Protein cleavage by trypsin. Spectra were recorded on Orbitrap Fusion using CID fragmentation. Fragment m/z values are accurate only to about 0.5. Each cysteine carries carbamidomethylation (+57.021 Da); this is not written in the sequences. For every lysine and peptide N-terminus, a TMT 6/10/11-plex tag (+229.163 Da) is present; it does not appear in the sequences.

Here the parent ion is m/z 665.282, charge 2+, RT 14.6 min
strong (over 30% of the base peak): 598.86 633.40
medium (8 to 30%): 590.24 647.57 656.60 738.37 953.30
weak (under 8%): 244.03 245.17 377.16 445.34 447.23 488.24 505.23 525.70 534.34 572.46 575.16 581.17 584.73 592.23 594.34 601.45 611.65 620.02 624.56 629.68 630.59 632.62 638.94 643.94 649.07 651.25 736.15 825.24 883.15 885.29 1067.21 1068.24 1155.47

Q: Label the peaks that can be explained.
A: 377.16 is y3; 505.23 is y4; 592.23 is y5; 736.15 is y7; 447.23 is b2; 594.34 is b3; 651.25 is b4; 738.37 is b5; 825.24 is b6; 953.30 is b7; 488.24 is y4-NH3; 575.16 is y5-NH3; 633.40 is b4-H2O; 656.60 is parent-H2O++

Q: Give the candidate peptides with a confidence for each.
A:
  GCFGSSQNED (99%)

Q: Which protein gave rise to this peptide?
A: Laminin subunit alpha-1 (LAMA1, P25391), residues 2296 to 2305.

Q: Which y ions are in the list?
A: y3, y4, y5 and y7.